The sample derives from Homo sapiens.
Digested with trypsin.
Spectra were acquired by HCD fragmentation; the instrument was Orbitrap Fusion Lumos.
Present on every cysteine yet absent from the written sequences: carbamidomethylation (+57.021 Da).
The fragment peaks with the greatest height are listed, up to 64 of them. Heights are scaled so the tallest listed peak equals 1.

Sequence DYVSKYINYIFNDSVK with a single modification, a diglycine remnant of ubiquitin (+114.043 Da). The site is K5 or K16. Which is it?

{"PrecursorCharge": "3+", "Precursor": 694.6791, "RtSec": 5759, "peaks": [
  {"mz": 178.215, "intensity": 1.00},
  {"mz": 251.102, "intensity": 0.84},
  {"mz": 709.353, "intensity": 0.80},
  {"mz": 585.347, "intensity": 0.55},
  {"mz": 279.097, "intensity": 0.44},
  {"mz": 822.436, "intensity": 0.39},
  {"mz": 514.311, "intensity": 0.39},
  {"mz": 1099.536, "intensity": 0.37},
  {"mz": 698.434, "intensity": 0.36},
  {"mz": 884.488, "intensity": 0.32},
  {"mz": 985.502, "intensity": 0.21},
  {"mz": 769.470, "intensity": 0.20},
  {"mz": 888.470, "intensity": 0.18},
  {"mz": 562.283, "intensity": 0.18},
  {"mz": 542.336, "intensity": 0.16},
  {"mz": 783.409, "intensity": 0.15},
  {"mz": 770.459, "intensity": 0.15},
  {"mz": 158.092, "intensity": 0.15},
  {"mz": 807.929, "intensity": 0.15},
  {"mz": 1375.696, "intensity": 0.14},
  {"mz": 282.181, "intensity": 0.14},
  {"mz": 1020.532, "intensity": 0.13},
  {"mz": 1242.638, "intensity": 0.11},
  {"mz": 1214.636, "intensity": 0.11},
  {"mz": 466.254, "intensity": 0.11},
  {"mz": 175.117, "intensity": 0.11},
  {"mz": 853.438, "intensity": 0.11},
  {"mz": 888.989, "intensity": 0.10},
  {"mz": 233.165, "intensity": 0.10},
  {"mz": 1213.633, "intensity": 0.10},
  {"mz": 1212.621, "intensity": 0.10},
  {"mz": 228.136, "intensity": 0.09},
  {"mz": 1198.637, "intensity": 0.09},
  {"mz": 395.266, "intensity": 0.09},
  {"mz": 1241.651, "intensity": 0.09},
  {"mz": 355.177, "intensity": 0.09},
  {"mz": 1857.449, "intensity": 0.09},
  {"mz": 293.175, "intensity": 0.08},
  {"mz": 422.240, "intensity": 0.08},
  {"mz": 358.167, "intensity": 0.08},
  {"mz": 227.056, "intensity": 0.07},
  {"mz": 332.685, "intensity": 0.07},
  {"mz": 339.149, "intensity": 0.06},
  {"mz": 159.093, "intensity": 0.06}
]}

Modification at K5 explains y6 at 709.353, y7 at 822.436 and y8 at 985.502; modification at K16 does not. With the modification at K5, the peptide reads DYVSK[GG]YINYIFNDSVK.

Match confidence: near certain
Matched peaks:
251.102	a2
279.097	b2
355.177	y6^2+
562.283	y5
709.353	y6
822.436	y7
985.502	y8
1099.536	y9
1212.621	y10
1213.633	y10 13C
1214.636	y10 13C2
1375.696	y11